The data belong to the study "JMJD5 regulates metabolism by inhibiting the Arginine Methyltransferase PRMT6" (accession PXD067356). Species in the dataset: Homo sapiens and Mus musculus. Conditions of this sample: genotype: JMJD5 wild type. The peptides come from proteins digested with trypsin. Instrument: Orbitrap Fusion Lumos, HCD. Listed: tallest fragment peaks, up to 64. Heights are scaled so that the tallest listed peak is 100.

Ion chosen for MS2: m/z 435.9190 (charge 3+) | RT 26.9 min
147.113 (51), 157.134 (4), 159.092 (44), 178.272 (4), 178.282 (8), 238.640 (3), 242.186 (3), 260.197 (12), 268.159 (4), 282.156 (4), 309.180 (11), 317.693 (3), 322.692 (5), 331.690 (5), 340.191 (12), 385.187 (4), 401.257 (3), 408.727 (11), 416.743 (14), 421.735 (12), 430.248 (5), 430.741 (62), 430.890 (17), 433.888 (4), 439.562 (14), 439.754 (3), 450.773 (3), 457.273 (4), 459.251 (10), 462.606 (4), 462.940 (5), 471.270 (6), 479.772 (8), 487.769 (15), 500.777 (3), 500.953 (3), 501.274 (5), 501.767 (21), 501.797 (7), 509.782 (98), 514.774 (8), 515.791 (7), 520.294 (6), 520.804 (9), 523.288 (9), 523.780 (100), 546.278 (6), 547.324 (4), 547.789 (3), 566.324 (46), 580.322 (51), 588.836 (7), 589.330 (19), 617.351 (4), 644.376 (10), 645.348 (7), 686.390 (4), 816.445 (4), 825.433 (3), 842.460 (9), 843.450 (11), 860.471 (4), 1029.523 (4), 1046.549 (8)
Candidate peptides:
#1 KLNYLDIGEIK | very weak, 35%
#2 none of these | moderate, 65%
Neutral mass: 1304.735 Da
What each peak is: 147.113 -> y1, 260.197 -> y2, 589.330 -> y10 2+, 242.186 -> b2, 459.251 -> b8 2+, 1046.549 -> b9, 523.780 -> b9 2+, 580.322 -> b10 2+, 843.450 -> b7-NH3, 1029.523 -> b9-NH3, 514.774 -> b9-H2O 2+, 430.248 -> precursor-NH3 3+